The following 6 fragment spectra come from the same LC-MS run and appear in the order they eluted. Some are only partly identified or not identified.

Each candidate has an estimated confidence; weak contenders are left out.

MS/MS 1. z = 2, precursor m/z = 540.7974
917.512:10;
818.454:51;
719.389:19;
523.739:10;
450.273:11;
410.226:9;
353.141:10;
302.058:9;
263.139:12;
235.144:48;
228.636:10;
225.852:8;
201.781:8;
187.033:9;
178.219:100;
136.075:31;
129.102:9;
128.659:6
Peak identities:
y5 719.389
y6 818.454
y7 917.512
b2 263.139
y1-H2O 129.102
a2 235.144
immonium Y 136.075
Proposed peptides: {"YVVC[+57.0215]K[+114.0429]GLK": 0.85}
Error: +0.5 ppm
Bond coverage: 3 of 7
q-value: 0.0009
Organism: Homo sapiens

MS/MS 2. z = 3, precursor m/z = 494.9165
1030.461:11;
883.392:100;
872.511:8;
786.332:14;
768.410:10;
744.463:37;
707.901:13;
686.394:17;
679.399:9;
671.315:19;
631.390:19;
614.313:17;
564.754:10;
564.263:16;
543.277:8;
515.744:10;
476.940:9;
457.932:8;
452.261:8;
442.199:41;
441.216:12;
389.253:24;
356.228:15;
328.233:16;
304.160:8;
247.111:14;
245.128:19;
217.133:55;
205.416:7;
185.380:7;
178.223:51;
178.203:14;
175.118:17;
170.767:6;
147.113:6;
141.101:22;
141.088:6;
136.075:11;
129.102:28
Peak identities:
y1 175.118
y2 304.160
y3 441.216
y5 671.315
y6 786.332
y7 883.392
y7²⁺ 442.199
y8 1030.461
y9²⁺ 564.263
b2 356.228
b5-H2O 679.399
a2 328.233
Proposed peptides: {"K[+114.0429]LPFPDETHER": 0.99}
Error: +0.9 ppm
Bond coverage: 8 of 10
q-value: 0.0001
Organism: Homo sapiens

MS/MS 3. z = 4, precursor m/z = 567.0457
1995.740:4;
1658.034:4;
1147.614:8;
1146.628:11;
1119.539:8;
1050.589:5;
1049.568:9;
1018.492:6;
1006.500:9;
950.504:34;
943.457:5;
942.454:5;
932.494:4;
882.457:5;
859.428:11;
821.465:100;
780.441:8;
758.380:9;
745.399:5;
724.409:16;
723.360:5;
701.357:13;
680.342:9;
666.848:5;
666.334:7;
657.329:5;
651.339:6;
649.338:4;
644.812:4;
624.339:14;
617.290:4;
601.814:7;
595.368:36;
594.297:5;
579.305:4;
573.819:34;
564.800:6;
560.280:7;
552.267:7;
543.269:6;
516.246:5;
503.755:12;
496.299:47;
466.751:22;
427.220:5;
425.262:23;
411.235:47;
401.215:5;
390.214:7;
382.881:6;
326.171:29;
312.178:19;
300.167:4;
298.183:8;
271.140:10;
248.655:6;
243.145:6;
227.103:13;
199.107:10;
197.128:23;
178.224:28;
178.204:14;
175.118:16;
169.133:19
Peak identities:
y1 175.118
y10 1146.628
y10²⁺ 573.819
y10³⁺ 382.881
y11²⁺ 624.339
y13²⁺ 745.399
y18³⁺ 701.357
b8 1018.492
b9 1119.539
b9²⁺ 560.280
y10-H2O²⁺ 564.800
b6-H2O 758.380
Proposed peptides: {"YVQQEKQNTASLSK[+114.0429]VNASR": 0.90}
Error: +1.2 ppm
Bond coverage: 5 of 18
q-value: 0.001
Organism: Homo sapiens

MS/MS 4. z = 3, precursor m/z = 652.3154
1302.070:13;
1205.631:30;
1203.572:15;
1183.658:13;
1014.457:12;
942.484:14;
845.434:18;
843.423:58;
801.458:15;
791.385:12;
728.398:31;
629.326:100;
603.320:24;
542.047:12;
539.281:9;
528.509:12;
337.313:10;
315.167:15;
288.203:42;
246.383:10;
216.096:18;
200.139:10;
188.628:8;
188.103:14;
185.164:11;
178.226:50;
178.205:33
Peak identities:
y2 288.203
y5 629.326
y5²⁺ 315.167
y6 728.398
y7 843.423
y8 942.484
y10 1203.572
b2 216.096
a2 188.103
Proposed peptides: {"NTFFK[+114.0429]C[+57.0215]TVDVPEDLR": 0.99}
Error: -0.6 ppm
Bond coverage: 7 of 14
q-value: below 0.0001
Organism: Homo sapiens

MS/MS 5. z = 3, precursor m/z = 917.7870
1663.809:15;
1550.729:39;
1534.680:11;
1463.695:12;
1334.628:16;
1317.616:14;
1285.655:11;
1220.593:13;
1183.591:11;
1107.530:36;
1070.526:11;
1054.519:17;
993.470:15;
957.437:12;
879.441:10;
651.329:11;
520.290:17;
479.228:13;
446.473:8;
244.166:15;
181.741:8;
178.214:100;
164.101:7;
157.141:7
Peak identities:
y3 520.290
y4 651.329
y6 879.441
y8 1107.530
y11 1463.695
y12 1550.729
y13 1663.809
y10-NH3 1317.616
b10-H2O 957.437
b11-H2O 1070.526
Proposed peptides: {"VANC[+57.0215]SLGTATIISENLNNEVMMK[+114.0429]K": 0.90}
Error: -0.3 ppm
Bond coverage: 7 of 23
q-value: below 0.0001
Organism: Homo sapiens

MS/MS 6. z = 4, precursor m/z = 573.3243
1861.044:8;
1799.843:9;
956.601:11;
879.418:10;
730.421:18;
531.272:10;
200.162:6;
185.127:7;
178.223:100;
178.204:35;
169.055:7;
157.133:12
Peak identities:
y5 730.421
y7 956.601
b2 185.127
a2 157.133
Proposed peptides: {"IAPVHIDTESISALIK[+114.0429]QVNK": 0.55}

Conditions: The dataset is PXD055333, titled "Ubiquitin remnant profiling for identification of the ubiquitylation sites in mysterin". Species: Homo sapiens. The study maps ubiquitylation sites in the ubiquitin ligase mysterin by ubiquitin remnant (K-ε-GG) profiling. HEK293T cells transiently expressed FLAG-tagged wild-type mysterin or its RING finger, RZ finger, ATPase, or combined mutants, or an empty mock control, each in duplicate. The sample: strain: HEK293T; material: cells; genotype: mysterin RING finger mutant (H4014N) overexpression; extract: K-ε-GG ubiquitin remnant peptide enrichment. The protease here was trypsin. Acquired on Orbitrap Fusion Lumos with HCD.